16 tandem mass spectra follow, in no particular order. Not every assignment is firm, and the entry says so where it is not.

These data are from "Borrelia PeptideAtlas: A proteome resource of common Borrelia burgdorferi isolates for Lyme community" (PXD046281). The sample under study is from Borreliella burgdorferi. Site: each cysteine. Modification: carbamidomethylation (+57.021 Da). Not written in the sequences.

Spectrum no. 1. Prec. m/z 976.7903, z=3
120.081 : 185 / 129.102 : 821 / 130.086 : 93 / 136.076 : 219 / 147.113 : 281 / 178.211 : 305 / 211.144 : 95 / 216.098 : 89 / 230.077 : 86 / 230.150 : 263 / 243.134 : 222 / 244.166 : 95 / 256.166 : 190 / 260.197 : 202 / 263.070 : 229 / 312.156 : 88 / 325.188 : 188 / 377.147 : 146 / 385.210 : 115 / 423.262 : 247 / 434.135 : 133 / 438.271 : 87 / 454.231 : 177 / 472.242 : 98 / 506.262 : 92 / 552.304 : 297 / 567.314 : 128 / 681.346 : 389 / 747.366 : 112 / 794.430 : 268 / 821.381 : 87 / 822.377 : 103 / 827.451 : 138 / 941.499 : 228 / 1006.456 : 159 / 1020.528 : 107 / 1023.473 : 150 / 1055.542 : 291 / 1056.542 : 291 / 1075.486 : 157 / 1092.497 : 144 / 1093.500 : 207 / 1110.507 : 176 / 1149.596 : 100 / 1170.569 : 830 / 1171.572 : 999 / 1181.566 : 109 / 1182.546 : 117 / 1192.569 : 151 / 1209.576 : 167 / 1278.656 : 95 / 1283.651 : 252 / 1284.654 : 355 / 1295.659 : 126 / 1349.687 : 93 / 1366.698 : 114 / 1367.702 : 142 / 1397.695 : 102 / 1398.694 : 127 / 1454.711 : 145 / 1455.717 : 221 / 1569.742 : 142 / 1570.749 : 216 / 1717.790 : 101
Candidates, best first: unidentified
Precursor neutral mass: 2927.349 Da

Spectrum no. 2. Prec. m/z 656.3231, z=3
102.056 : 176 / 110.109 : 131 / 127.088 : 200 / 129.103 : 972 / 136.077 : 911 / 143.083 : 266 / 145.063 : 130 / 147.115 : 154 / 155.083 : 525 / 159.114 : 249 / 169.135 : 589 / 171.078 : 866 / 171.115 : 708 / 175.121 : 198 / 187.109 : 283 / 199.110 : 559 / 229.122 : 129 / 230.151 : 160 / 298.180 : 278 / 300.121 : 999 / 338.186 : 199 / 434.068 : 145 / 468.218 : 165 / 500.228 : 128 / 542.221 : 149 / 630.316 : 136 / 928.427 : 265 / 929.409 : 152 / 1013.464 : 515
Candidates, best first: unassigned
Precursor neutral mass: 1965.947 Da

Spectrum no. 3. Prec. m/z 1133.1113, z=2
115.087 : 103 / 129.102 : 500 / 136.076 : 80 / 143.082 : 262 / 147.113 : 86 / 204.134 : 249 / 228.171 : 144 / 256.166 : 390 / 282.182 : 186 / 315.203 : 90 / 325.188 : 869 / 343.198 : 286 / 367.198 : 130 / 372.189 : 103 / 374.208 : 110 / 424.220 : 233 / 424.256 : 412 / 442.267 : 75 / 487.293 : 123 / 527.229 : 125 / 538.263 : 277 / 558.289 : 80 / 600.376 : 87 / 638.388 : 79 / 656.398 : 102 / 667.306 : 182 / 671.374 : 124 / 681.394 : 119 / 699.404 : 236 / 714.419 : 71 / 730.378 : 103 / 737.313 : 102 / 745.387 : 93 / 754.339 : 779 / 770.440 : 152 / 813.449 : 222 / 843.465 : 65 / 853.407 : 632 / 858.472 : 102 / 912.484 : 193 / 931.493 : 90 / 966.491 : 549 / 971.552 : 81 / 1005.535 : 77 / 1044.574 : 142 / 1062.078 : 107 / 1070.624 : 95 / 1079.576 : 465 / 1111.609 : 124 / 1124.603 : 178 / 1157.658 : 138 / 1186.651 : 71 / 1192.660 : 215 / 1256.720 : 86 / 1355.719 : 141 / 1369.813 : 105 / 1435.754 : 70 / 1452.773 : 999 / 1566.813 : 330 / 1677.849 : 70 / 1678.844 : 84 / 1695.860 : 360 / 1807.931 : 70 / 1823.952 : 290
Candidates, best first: {"(+42.01)-VLSVKENPYLLIVSENGYGK picked at isotope +1": "99%"}
Backbone bonds with an ion: 18 of 19
Precursor neutral mass: 2264.208 Da (M+1 peak)
Fragment matches: 129.10 [y1-18]; 136.08 [immonium Y]; 147.11 [y1]; 204.13 [y2]; 228.17 [int. VK]; 315.20 [int. SVK]; 367.20 [y3]; 372.19 [int. KEN]; 374.21 [int. PYL]; 424.22 [y4]; 487.29 [int. PYLL]; 538.26 [y5]; 600.38 [int. PYLLI]; 667.31 [y6]; 737.31 [y7-17]; 754.34 [y7]; 853.41 [y8]; 912.48 [y16(2+)]; 966.49 [y9]; 1005.54 [y18(2+)]; 1062.08 [y19(2+)]; 1079.58 [y10]; 1192.66 [y11]; 1355.72 [y12]; 1435.75 [y13-17]; 1452.77 [y13]; 1566.81 [y14]; 1677.85 [y15-18]; 1678.84 [y15-17]; 1695.86 [y15]; 1823.95 [y16]

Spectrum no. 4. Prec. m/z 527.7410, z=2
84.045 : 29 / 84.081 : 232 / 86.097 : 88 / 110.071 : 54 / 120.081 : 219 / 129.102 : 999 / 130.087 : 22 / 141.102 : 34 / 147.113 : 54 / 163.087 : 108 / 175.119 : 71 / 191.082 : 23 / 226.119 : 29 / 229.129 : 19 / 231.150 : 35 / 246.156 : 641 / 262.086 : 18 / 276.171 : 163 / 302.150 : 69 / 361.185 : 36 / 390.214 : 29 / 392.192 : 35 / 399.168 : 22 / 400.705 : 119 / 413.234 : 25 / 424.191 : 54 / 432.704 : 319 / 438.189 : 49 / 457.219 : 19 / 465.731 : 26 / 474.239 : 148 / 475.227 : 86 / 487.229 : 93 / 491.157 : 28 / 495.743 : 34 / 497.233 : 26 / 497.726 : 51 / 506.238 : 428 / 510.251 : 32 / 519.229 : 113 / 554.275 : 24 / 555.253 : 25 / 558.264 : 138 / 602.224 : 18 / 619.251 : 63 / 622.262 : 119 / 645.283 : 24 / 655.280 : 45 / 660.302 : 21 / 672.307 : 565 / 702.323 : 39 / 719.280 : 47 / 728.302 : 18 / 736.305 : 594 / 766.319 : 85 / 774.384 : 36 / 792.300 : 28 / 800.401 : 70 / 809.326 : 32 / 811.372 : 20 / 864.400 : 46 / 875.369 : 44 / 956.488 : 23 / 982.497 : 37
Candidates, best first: {"(+42.01)-FKNM(+15.99)NDAR picked at isotope +1": "90%"}
Backbone bonds with an ion: 7 of 7
Precursor neutral mass: 1053.467 Da (M+1 peak)
Fragment matches: 84.08 [immonium K-17]; 120.08 [immonium F]; 175.12 [y1]; 229.13 [y2-17]; 246.16 [y2]; 361.19 [y3]; 400.71 [y7-64(2+)]; 424.19 [y7-17(2+)]; 432.70 [y7(2+)]; 457.22 [y4-18]; 475.23 [y4]; 491.16 [int. NM(+15.99)ND]; 558.26 [y5-64]; 622.26 [y5]; 672.31 [y6-64]; 719.28 [y6-17]; 736.31 [y6]; 800.40 [y7-64]; 864.40 [y7]

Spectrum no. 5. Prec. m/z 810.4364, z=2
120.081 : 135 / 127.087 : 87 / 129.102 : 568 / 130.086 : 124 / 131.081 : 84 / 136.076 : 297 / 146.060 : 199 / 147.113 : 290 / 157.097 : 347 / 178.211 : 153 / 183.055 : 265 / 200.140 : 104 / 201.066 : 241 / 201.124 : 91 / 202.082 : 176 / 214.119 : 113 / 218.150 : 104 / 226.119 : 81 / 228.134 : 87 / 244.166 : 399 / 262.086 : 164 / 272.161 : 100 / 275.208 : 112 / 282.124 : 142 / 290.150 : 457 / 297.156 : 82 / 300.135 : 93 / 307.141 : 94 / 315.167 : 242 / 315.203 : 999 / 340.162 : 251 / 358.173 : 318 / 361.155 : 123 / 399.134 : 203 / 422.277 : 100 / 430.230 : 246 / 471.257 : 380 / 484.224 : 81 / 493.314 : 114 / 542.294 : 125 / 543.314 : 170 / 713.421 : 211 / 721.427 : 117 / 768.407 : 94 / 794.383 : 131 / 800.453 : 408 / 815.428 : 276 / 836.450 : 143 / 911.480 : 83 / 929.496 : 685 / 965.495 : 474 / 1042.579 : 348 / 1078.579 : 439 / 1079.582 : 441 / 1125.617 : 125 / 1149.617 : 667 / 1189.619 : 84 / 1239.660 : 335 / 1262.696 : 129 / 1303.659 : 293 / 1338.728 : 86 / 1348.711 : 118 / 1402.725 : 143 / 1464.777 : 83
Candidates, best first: {"(+42.01)-LSN(+0.98)LAIEDVEAFKK": "90%"}
Backbone bonds with an ion: 11 of 13
Precursor neutral mass: 1618.858 Da
Fragment matches: 120.08 [immonium F]; 129.10 [y1-18]; 130.09 [y1-17]; 147.11 [y1]; 275.21 [y2]; 422.28 [y3]; 493.31 [y4]; 721.43 [y6]; 836.45 [y7]; 965.50 [y8]; 1078.58 [y9]; 1079.58 [y9 M+1]; 1149.62 [y10]; 1262.70 [y11]; 1464.78 [y13]

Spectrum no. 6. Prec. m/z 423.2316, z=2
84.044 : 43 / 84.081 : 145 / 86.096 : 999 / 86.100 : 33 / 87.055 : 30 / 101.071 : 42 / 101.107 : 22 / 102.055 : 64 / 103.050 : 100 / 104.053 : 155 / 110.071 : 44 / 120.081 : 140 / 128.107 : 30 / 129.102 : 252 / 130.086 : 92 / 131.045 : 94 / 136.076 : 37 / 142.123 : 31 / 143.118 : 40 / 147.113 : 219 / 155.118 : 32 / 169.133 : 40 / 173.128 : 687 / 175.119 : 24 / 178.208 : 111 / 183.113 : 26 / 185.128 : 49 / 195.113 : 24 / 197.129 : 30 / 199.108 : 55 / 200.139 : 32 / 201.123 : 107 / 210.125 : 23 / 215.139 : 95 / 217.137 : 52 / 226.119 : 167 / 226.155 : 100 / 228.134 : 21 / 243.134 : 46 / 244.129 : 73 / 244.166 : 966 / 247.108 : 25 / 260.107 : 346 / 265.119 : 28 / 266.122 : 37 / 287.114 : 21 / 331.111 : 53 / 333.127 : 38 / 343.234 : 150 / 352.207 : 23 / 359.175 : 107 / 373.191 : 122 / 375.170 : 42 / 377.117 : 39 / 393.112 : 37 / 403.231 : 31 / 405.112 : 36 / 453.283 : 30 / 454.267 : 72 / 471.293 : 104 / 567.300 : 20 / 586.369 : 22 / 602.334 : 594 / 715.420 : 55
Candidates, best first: {"(+42.01)-SIMQVPK picked at isotope +1": "90%"}
Backbone bonds with an ion: 6 of 6
Precursor neutral mass: 844.449 Da (M+1 peak)
Fragment matches: 84.04 [immonium Q-17]; 84.08 [immonium K-17]; 86.10 [immonium L/I]; 101.07 [immonium Q]; 101.11 [immonium K]; 102.06 [a1]; 104.05 [immonium M]; 129.10 [y1-18]; 130.09 [y1-17]; 147.11 [y1]; 169.13 [int. VP-28]; 197.13 [int. VP]; 200.14 [int. QV-28]; 215.14 [a2]; 226.16 [y2-18]; 228.13 [int. QV]; 243.13 [b2]; 244.17 [y2]; 260.11 [int. MQ]; 343.23 [y3]; 359.18 [int. MQV]; 373.19 [int. IMQ]; 453.28 [y4-18]; 454.27 [y4-17]; 471.29 [y4]; 602.33 [y5]; 715.42 [y6]

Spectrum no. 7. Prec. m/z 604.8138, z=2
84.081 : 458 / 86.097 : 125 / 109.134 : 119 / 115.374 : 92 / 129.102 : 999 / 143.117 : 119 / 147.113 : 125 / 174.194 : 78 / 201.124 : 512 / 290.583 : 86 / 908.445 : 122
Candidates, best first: unassigned
Precursor neutral mass: 1207.613 Da

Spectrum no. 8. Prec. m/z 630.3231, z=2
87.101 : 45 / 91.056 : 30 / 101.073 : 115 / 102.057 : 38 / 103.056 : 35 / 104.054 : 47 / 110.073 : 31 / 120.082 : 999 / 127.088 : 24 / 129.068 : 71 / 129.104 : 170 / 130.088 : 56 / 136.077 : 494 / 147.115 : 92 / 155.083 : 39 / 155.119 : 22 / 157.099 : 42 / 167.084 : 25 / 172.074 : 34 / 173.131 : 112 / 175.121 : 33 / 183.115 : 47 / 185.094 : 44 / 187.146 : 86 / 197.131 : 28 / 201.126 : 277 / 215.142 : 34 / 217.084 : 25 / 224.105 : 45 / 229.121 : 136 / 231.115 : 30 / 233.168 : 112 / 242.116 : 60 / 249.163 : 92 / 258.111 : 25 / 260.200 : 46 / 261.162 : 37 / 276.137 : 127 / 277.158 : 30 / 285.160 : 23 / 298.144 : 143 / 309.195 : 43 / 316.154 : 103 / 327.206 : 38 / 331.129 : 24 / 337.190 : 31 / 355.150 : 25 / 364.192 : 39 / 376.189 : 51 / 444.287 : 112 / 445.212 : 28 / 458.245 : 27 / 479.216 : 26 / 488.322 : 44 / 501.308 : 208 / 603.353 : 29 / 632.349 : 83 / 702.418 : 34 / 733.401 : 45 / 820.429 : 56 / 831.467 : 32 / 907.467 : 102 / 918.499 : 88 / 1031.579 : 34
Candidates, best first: {"TVYNT(+79.97)LN(+0.98)ILK": "70%", "TVYN(+0.98)T(+79.97)LNILK": "25%"}
Positional isomers that this scan does not fully resolve.
Precursor neutral mass: 1258.632 Da
Fragment matches under the best match: 129.10 [y1-18]; 130.09 [y1-17]; 136.08 [immonium Y]; 147.12 [y1]; 173.13 [a2]; 183.12 [b2-18]; 201.13 [b2]; 260.20 [y2]; 364.19 [b3]

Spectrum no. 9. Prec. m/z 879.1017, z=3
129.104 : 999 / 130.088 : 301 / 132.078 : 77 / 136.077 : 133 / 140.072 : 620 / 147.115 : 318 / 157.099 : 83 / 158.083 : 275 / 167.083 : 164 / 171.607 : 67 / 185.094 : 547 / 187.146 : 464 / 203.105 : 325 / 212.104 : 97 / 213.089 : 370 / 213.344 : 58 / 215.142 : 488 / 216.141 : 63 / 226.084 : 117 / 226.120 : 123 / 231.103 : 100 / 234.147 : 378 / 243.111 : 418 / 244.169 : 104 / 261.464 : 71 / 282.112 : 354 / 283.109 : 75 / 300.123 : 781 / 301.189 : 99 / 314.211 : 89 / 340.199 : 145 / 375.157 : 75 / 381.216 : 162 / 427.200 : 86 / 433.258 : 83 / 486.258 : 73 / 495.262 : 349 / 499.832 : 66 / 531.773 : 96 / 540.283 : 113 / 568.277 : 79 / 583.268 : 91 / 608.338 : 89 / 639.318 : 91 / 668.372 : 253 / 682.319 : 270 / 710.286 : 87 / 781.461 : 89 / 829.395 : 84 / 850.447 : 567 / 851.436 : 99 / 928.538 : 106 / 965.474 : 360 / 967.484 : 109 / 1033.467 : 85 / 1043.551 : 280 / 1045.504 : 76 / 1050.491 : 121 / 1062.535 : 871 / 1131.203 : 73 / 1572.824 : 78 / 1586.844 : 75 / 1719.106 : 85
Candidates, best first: unassigned
Precursor neutral mass: 2634.283 Da

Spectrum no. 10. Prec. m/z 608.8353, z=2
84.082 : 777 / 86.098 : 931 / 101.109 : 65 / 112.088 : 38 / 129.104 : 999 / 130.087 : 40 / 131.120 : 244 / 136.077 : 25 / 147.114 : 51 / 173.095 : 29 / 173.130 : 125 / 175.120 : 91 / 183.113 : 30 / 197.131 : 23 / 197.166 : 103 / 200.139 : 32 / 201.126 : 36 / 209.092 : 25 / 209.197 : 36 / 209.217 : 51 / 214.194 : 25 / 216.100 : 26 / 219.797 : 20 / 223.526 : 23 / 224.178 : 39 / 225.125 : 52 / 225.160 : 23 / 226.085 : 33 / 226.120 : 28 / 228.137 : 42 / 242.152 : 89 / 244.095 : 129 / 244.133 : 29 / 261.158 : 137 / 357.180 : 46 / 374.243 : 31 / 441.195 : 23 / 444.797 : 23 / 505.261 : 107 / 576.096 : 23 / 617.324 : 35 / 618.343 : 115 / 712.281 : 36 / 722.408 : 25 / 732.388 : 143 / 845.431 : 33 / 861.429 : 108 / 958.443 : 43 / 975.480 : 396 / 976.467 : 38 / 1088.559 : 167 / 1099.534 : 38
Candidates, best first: unknown
Precursor neutral mass: 1215.656 Da

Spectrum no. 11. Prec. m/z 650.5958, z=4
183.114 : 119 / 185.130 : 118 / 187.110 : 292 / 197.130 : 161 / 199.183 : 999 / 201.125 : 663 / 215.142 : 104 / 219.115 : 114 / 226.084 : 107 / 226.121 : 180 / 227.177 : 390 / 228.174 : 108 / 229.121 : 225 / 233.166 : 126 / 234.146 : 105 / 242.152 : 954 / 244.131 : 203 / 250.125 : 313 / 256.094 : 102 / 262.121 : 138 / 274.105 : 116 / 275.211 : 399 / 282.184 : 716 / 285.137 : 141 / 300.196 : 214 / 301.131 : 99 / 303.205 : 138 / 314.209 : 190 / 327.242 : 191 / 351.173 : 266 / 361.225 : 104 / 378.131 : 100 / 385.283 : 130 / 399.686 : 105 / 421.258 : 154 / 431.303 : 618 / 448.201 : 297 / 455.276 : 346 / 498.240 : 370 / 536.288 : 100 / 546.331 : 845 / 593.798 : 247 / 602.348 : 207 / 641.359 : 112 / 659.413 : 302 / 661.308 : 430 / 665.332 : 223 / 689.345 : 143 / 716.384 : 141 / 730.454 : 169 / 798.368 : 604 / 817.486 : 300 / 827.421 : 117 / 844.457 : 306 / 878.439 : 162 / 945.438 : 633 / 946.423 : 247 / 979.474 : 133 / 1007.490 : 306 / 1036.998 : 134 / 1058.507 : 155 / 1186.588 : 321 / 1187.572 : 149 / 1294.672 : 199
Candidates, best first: unknown
Precursor neutral mass: 2598.354 Da

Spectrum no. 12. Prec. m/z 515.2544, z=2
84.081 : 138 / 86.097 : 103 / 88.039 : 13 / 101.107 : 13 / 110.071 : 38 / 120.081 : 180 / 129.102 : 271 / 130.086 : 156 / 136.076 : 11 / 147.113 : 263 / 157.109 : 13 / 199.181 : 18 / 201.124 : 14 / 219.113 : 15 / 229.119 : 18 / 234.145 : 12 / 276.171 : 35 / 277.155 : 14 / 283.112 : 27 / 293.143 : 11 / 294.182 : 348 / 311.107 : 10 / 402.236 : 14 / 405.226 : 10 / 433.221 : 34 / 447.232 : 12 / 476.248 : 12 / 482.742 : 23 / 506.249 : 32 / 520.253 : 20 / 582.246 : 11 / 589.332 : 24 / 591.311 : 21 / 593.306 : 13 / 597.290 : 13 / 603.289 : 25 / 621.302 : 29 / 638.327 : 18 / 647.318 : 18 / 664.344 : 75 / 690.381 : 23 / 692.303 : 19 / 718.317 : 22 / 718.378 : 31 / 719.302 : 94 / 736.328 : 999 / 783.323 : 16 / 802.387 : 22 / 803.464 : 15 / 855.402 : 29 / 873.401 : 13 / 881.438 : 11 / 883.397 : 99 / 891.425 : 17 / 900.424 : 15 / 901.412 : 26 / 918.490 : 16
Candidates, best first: none found
Precursor neutral mass: 1028.494 Da

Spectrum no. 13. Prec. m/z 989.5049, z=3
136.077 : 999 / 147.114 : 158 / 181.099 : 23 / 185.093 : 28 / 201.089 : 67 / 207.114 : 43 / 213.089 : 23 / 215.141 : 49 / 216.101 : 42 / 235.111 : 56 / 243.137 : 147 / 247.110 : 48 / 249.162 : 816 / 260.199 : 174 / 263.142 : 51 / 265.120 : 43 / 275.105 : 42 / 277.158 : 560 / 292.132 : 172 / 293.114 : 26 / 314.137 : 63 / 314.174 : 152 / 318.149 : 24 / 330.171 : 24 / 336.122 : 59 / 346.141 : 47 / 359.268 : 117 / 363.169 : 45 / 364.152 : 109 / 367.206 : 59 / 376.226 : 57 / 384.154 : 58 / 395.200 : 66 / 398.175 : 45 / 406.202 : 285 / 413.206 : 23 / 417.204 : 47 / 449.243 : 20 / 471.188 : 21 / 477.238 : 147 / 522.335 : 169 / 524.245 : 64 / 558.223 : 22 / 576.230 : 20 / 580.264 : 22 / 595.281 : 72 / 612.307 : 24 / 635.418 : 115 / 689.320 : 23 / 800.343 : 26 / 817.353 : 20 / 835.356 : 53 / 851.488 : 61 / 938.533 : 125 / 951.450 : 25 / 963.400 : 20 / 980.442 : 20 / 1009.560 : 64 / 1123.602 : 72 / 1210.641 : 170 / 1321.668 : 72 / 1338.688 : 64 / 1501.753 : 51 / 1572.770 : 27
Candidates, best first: {"(+42.01)-ELFLESARYLEAYQSNASSELYVIK picked at isotope +1": "99%"}
Backbone bonds with an ion: 13 of 24
Precursor neutral mass: 2965.493 Da (M+1 peak)
Fragment matches: 136.08 [immonium Y]; 147.11 [y1]; 260.20 [y2]; 314.17 [int. LEA]; 330.17 [int. LES]; 346.14 [int. EAY-18]; 359.27 [y3]; 363.17 [int. AYQ]; 364.15 [int. EAY]; 376.23 [int. LYV]; 406.20 [int. YLE]; 417.20 [int. SSEL]; 477.24 [int. FLES]; 522.34 [y4]; 635.42 [y5]; 851.49 [y7]; 938.53 [y8]; 1009.56 [y9]; 1123.60 [y10]; 1210.64 [y11]; 1321.67 [y12-17]; 1338.69 [y12]; 1501.75 [y13]; 1572.77 [y14]

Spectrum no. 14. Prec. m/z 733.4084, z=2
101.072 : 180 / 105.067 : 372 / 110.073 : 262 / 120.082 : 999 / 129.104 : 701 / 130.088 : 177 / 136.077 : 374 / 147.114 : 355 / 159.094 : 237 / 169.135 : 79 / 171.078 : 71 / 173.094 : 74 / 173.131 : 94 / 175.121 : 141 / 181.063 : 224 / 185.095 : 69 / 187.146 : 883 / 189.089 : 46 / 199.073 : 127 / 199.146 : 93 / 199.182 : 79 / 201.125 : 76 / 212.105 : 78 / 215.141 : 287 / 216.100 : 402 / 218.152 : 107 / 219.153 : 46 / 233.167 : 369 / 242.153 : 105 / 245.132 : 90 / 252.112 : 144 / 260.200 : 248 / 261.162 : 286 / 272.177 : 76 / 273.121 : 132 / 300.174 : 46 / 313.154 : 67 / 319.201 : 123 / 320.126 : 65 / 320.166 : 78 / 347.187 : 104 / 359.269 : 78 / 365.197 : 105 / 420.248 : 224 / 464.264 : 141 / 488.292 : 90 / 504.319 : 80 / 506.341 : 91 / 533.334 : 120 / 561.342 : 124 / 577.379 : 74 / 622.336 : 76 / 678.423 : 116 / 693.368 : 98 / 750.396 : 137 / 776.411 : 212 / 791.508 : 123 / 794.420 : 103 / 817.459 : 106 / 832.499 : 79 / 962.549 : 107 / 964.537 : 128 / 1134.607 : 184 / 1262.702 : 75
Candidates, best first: no confident match
Precursor neutral mass: 1464.802 Da

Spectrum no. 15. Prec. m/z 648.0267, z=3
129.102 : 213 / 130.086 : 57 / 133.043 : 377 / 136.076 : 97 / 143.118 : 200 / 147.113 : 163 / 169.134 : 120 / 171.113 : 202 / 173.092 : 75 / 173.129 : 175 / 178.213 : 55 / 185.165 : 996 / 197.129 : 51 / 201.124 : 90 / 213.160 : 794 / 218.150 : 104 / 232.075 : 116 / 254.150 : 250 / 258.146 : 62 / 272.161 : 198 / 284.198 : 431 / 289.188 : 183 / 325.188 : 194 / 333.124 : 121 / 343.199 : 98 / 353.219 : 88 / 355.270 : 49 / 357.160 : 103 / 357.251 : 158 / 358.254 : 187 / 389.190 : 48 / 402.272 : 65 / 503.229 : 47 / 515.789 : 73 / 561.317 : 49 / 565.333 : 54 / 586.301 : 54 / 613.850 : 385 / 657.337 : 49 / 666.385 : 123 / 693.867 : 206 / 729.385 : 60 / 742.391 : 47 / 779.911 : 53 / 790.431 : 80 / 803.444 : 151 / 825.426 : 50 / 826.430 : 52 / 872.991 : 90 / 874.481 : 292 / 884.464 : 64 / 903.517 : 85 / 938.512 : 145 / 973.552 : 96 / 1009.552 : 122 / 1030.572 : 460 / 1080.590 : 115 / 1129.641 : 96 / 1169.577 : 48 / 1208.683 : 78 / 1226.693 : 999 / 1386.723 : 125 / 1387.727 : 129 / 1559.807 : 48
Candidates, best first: {"IVAVTACPVGVAHTYIAAK picked at isotope +1": "99%"}
Backbone bonds with an ion: 17 of 18
Precursor neutral mass: 1941.058 Da (M+1 peak)
Fragment matches: 129.10 [y1-18]; 130.09 [y1-17]; 133.04 [immonium C(cam)]; 136.08 [immonium Y]; 143.12 [int. VA-28]; 147.11 [y1]; 169.13 [int. PV-28]; 171.11 [int. VA]; 173.09 [int. TA]; 185.17 [a2]; 197.13 [int. PV]; 201.12 [y2-17]; 213.16 [b2]; 218.15 [y2]; 232.08 [int. AC]; 254.15 [int. PVG]; 272.16 [y3-17]; 284.20 [b3]; 289.19 [y3]; 333.12 [int. TAC]; 343.20 [int. AVTA]; 353.22 [int. PVGV]; 357.16 [int. CPV]; 402.27 [y4]; 515.79 [y10(2+)]; 561.32 [int. PVGVAH]; 565.33 [y5]; 613.85 [y12(2+)]; 666.39 [y6]; 693.87 [y13(2+)]; 729.39 [y14(2+)]; 779.91 [y15(2+)]; 803.44 [y7]; 874.48 [y8]; 973.55 [y9]; 1030.57 [y10]; 1129.64 [y11]; 1208.68 [y12-18]; 1226.69 [y12]; 1386.72 [y13]; 1387.73 [y13 M+1]

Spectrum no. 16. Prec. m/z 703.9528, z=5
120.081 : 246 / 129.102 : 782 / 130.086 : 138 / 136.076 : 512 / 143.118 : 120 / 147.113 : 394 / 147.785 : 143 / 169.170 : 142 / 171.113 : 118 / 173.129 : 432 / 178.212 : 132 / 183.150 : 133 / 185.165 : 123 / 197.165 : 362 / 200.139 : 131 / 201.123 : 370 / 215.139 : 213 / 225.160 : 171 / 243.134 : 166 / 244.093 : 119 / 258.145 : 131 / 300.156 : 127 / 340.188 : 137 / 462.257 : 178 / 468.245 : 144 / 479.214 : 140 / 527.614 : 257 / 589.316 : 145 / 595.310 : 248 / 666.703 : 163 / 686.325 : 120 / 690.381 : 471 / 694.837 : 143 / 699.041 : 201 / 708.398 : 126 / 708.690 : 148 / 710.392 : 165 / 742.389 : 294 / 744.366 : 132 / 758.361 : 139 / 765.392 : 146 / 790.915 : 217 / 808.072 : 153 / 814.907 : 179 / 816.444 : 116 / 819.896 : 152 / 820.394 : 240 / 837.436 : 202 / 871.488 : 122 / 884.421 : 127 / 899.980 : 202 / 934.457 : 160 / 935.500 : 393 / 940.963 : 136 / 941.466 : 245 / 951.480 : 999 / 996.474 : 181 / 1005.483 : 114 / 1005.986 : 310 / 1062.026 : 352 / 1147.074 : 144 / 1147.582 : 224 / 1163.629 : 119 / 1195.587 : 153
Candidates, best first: unidentified
Precursor neutral mass: 3514.728 Da